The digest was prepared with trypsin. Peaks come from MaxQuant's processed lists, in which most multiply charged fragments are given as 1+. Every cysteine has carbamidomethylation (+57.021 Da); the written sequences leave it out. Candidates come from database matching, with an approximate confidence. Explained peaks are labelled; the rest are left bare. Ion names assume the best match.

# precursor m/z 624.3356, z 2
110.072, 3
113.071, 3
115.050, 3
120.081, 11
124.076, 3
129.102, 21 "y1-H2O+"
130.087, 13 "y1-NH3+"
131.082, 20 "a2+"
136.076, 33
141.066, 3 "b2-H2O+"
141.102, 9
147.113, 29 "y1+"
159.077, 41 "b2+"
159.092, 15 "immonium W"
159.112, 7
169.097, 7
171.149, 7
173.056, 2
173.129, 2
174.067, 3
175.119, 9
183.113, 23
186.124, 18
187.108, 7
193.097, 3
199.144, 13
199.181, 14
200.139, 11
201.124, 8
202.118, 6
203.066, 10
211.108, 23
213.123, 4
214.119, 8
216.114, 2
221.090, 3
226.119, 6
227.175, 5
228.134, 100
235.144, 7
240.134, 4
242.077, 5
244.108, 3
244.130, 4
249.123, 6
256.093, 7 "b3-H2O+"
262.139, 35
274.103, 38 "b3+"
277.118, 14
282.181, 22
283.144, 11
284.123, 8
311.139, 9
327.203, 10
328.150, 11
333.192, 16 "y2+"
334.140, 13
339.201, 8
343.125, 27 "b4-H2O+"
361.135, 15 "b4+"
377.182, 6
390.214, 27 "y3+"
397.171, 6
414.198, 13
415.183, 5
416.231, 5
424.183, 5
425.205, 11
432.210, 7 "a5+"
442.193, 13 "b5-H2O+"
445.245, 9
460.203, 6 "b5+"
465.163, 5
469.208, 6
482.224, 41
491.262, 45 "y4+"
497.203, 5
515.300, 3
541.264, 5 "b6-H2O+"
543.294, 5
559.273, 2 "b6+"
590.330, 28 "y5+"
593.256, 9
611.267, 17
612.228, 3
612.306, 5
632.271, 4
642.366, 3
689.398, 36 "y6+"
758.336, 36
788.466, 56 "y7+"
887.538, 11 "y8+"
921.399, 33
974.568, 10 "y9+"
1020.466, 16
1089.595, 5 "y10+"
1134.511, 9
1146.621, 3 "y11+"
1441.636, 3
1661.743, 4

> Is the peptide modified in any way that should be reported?
No reportable modification.

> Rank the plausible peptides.
TGDSVVVVTGWK, probability 99%

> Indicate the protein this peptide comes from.
Pyruvate kinase (LOC118281561, A0A2H1V6Z8, Spodoptera frugiperda), residues 510 to 521.

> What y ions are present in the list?
y1, y2, y3, y4, y5, y6, y7, y8, y9, y10 and y11.